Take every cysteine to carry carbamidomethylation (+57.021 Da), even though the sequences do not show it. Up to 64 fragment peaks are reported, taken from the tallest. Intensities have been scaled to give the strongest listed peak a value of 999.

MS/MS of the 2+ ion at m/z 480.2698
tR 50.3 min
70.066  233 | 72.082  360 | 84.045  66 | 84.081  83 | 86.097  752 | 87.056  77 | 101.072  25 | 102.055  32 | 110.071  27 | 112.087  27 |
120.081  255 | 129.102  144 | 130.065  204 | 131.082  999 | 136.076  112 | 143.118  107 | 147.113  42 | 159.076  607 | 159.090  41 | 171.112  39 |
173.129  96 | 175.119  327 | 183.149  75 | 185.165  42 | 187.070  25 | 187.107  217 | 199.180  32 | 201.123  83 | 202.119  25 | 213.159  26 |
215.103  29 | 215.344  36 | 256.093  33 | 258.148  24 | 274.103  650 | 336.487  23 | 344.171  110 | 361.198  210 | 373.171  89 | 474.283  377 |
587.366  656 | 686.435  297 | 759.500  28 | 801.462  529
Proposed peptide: SADVLLWR 99%
Modifications: none
Elemental formula: C44H70N12O12
Calculated monoisotopic mass: 958.5236 Da
Mass error: +1.5 ppm
Explained intensity: 77%
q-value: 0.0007
Precursor neutral mass: 958.525 Da
Assigned peaks:
  72.082 imm V
  86.097 imm L/I
  112.087 imm R-NH3
  131.082 a2
  159.076 b2
  159.090 imm W
  175.119 y1
  185.165 internal VL-CO
  187.070 internal AD
  187.107 internal DV-CO
  213.159 internal VL
  215.103 internal DV
  256.093 b3-H2O
  274.103 b3
  344.171 y2-NH3
  361.198 y2
  373.171 b4
  474.283 y3
  587.366 y4
  686.435 y5
  801.462 y6

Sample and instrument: The protease used was trypsin. Measured on Q Exactive HF.